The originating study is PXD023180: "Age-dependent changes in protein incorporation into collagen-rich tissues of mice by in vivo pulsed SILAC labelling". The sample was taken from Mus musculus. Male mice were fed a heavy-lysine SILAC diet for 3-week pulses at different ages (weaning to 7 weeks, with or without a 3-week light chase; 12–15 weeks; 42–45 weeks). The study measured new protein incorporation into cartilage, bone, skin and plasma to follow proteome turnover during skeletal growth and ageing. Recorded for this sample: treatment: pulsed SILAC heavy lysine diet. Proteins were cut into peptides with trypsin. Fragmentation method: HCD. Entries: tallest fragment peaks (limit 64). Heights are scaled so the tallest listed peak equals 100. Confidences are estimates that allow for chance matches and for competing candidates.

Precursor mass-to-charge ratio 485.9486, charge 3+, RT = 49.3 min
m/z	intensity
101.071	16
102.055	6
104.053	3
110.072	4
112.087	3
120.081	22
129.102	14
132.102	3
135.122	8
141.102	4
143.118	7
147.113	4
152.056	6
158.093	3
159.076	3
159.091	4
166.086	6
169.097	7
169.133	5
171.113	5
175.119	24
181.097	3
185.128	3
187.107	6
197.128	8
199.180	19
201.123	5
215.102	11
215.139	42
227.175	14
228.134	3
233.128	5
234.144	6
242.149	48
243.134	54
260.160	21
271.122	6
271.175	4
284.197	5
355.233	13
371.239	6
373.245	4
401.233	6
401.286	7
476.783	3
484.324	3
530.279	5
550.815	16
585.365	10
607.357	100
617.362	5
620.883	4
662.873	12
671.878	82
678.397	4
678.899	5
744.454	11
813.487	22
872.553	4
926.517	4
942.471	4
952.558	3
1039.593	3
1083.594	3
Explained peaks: imm. E 102.055; imm. M 104.053; imm. R-NH3 112.087; y1-NH3 158.093; int VS-H2O 169.097; int PV-CO 169.133; y1 175.119; int VS 187.107; int PV 197.128; int LI-CO 199.180; a2 215.139; int LI 227.175; b2 243.134; y2-NH3 271.175; int LMR 401.233; y3 401.286; y8-NH3++ 476.783; y9++ 550.815; y10++ 607.357; y5 617.362; y11-H2O++ 662.873; y11++ 671.878; y7 813.487; b8 926.517; y8-NH3 952.558; y9-NH3 1083.594
Sequence: IELMRPVSELIR
Confidence: near certain
Modifications: none
Elemental formula: C64H114N18O18S
Theoretical neutral mass: 1454.8279 Da
Precursor error: -2.7 ppm
Explained intensity: 61%
Backbone bonds with an ion: 8 of 11
Measured neutral mass: 1454.824 Da
Residues the ladder does not order: M4-R5, P6-V7